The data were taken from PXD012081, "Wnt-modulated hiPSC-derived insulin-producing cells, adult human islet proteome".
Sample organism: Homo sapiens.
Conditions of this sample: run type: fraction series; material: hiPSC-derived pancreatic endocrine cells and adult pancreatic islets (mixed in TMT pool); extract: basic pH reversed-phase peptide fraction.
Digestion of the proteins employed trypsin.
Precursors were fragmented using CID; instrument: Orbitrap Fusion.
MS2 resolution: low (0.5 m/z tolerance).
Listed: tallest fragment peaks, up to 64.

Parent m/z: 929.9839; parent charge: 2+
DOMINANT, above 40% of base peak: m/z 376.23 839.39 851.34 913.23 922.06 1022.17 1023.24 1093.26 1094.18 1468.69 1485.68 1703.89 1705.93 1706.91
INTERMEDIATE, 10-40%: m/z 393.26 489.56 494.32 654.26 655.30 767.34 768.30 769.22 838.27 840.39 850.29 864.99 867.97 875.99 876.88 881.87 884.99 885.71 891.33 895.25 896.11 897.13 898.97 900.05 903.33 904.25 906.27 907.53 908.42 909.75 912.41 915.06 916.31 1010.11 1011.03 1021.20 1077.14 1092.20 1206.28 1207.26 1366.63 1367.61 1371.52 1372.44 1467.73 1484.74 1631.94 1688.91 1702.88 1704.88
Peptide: [TMT6plex]-YTC[Carbamidomethyl]IAGNSC[Carbamidomethyl]NIK[TMT6plex] (fairly high, 90%)
Calculated monoisotopic mass: 1857.9483 Da; Precursor error: +2.7 ppm; Backbone bonds with an ion: 7 of 11; Protein match: Inactive tyrosine-protein kinase 7 (PTK7, Q13308); Protein positions: 662-673; Order not fixed by the main ion series: G6-N7, S8-I11
Explained peaks:
376.23	y1
850.29	y5
393.26	b1
494.32	b2
654.26	b3
767.34	b4
838.27	b5